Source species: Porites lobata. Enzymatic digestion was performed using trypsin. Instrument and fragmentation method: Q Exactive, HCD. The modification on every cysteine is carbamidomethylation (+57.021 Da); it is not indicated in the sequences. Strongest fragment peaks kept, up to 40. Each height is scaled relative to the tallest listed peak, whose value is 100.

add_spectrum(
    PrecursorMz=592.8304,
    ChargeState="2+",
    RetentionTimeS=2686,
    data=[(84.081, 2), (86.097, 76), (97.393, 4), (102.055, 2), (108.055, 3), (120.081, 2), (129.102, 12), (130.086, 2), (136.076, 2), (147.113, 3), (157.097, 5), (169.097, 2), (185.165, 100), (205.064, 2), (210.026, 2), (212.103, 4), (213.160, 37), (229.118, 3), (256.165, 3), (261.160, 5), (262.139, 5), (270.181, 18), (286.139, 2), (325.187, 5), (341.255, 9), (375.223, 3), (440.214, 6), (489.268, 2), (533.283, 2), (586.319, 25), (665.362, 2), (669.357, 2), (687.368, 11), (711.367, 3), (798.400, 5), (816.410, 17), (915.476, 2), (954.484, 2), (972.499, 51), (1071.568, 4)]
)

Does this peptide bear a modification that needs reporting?
Negative.

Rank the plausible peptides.
IVGVETPNIDK
Conf.: 99%

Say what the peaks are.
84.08 = immonium K-NH3, 86.10 = immonium L/I, 102.06 = immonium E, 129.10 = y1-H2O, 130.09 = y1-NH3, 147.11 = y1, 157.10 = int VG, 185.17 = a2, 212.10 = int PN, 213.16 = b2, 229.12 = int VE, 256.17 = int VGV, 262.14 = y2, 270.18 = b3, 286.14 = int GVE, 325.19 = int PNI, 375.22 = y3, 440.21 = int PNID, 489.27 = y4, 586.32 = y5, 669.36 = y6-H2O, 687.37 = y6, 798.40 = y7-H2O, 816.41 = y7, 915.48 = y8, 954.48 = y9-H2O, 972.50 = y9, 1071.57 = y10

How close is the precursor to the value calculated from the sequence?
theoretical_mz=592.8297; error=+1.2 ppm.